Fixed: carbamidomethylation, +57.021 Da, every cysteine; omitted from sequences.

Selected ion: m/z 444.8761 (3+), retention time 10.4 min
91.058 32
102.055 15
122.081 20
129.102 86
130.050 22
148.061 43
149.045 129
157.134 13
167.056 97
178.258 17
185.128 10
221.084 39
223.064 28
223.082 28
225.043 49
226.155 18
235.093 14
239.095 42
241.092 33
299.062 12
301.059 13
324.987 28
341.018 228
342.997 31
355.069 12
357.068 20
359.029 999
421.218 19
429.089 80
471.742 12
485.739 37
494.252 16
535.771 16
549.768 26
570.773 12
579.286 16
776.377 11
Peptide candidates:
1) RDLQGRDEQSE (prob. 0.90)
Molecular formula: C51H85N19O23
Share of listed intensity explained: 8%
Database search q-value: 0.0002
From protein: Myosin-9 (MYH9, P35579)
Order taken from the database: R1-D7
Identified fragments: 148.06 = y1, 485.74 = b8 2+, 549.77 = b9 2+, 130.05 = y1-H2O, 421.22 = b7 2+, 102.06 = imm. E, 235.09 = y2

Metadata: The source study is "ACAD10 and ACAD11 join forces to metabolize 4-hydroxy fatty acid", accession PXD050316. The sample under study is from Homo sapiens. The study examines how ACAD10 and ACAD11 metabolize 4-hydroxy fatty acids and how ACAD10 is internally cleaved during maturation. This dataset contains proteomic analysis of HA-tagged ACAD10 pulled down from HepG2 cells, used to map the internal cleavage site of ACAD10 by searching with trypsin or GluC (semi-specific) digestion settings. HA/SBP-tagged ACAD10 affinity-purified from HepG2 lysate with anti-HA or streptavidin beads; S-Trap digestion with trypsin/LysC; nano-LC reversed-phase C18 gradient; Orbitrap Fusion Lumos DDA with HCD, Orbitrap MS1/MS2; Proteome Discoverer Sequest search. Proteins were subjected to digestion with Glu-C. The fragmentation method was HCD, and the measurements were made on Orbitrap Fusion Lumos.